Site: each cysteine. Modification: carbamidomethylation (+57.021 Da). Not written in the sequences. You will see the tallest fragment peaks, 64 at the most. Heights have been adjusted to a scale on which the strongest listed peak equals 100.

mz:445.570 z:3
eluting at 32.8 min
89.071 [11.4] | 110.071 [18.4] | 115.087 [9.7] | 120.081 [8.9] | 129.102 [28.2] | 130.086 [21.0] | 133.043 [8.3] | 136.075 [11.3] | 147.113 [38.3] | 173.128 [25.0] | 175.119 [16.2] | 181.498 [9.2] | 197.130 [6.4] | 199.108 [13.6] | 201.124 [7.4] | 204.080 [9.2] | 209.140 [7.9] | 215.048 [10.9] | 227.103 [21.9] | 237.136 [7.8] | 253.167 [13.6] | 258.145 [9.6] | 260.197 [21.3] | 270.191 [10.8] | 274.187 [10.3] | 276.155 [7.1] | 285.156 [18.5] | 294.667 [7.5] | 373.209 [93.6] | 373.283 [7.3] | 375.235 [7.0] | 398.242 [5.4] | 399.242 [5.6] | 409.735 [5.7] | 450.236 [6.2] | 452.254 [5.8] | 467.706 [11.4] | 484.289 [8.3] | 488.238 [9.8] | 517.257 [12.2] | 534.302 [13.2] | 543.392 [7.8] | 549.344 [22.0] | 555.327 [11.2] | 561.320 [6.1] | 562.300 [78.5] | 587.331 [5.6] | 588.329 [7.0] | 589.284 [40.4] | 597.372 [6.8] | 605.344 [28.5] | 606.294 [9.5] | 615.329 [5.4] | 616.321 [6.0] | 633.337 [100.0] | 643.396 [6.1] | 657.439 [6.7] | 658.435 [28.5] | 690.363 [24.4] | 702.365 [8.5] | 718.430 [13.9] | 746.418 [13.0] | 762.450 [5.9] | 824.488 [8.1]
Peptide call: IRYEAITDPEK
Probability correct: 99%
Runners-up: none
Calculated mass: 1333.6878 Da
Backbone bonds with an ion: 8 of 10
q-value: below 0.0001
Observed mass: 1333.688 Da
Stretches of unproven order: I1-R2, Y3-E4
Marked peaks:
89.071 [11.4] = ? | 110.071 [18.4] = ? | 115.087 [9.7] = ? | 120.081 [8.9] = ? | 129.102 [28.2] = y(1)-H2O+ | 130.086 [21.0] = y(1)-NH3+ | 133.043 [8.3] = ? | 136.075 [11.3] = immonium Y | 147.113 [38.3] = y(1)+ | 173.128 [25.0] = ? | 175.119 [16.2] = ? | 181.498 [9.2] = ? | 197.130 [6.4] = ? | 199.108 [13.6] = int. PE-CO | 201.124 [7.4] = ? | 204.080 [9.2] = ? | 209.140 [7.9] = ? | 215.048 [10.9] = ? | 227.103 [21.9] = int. PE | 237.136 [7.8] = ? | 253.167 [13.6] = b(2)-NH3+ | 258.145 [9.6] = y(2)-H2O+ | 260.197 [21.3] = ? | 270.191 [10.8] = b(2)+ | 274.187 [10.3] = ? | 276.155 [7.1] = y(2)+ | 285.156 [18.5] = ? | 294.667 [7.5] = ? | 373.209 [93.6] = y(3)+ | 373.283 [7.3] = ? | 375.235 [7.0] = ? | 398.242 [5.4] = ? | 399.242 [5.6] = ? | 409.735 [5.7] = ? | 450.236 [6.2] = ? | 452.254 [5.8] = ? | 467.706 [11.4] = ? | 484.289 [8.3] = ? | 488.238 [9.8] = y(4)+ | 517.257 [12.2] = ? | 534.302 [13.2] = a(4)+ | 543.392 [7.8] = ? | 549.344 [22.0] = ? | 555.327 [11.2] = ? | 561.320 [6.1] = ? | 562.300 [78.5] = b(4)+ | 587.331 [5.6] = ? | 588.329 [7.0] = ? | 589.284 [40.4] = y(5)+ | 597.372 [6.8] = ? | 605.344 [28.5] = a(5)+ | 606.294 [9.5] = ? | 615.329 [5.4] = b(5)-H2O+ | 616.321 [6.0] = ? | 633.337 [100.0] = b(5)+ | 643.396 [6.1] = ? | 657.439 [6.7] = ? | 658.435 [28.5] = ? | 690.363 [24.4] = ? | 702.365 [8.5] = y(6)+ | 718.430 [13.9] = a(6)+ | 746.418 [13.0] = b(6)+ | 762.450 [5.9] = ? | 824.488 [8.1] = ?

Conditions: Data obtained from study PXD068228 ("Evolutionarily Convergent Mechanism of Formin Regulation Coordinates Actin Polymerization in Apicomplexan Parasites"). The sample was sourced from Toxoplasma gondii ME49. Recorded for this sample: strain: ME49; extract: in-gel tryptic digest. Digested with trypsin. The spectra were recorded on Orbitrap Eclipse.